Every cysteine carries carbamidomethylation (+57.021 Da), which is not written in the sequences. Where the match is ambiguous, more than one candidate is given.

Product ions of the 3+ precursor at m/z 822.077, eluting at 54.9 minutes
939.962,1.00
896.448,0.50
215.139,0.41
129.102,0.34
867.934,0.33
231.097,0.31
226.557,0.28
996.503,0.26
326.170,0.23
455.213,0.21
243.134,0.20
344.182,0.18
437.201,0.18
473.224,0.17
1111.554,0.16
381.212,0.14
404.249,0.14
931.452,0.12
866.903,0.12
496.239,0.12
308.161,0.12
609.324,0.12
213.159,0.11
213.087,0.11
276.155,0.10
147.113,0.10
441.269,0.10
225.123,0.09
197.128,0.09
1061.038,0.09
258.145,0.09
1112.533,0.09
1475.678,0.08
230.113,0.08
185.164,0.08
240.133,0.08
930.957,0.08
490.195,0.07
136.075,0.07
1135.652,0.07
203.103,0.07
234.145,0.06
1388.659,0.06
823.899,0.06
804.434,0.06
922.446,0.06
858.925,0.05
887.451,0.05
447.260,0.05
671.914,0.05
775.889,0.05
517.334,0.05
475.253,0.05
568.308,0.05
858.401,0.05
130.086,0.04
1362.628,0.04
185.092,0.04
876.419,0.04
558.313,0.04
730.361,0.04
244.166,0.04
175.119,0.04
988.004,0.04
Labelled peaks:
147.113 y1
276.155 y2
404.249 y3
517.334 y4
1135.652 y9
775.889 y13(2+)
867.934 y15(2+)
896.448 y16(2+)
939.962 y17(2+)
996.503 y18(2+)
1111.554 y20(2+)
243.134 b2
344.182 b3
473.224 b4
730.361 b7
129.102 y1-18
130.086 y1-17
258.145 y2-18
858.925 y15-18(2+)
930.957 y17-18(2+)
931.452 y17-17(2+)
225.123 b2-18
326.170 b3-18
455.213 b4-18
215.139 a2
185.092 PS internal
203.103 TE-28 internal
213.087 TE-18 internal
231.097 TE internal
136.075 immonium Y
Suggested sequence: ELTEISGPSGNEDAVREYIKEK
Probability correct: 0.99
Competing matches: -
Molecular formula: C105H170N28O40
Calculated monoisotopic mass: 2463.2129 Da
Matched intensity: 67%
Bond coverage: 12 of 21
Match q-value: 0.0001
Stretches of unproven order: E1-L2, P8-S9, G10-D13, A14-Y18

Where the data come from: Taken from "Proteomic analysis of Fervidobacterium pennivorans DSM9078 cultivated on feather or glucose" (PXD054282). The sample is from Fervidobacterium pennivorans DSM 9078. Sample conditions: strain: DSM 9078; genome: CP003260. The peptides result from digestion with trypsin. The mass spectrometer used for acquisition was Orbitrap Exploris 480.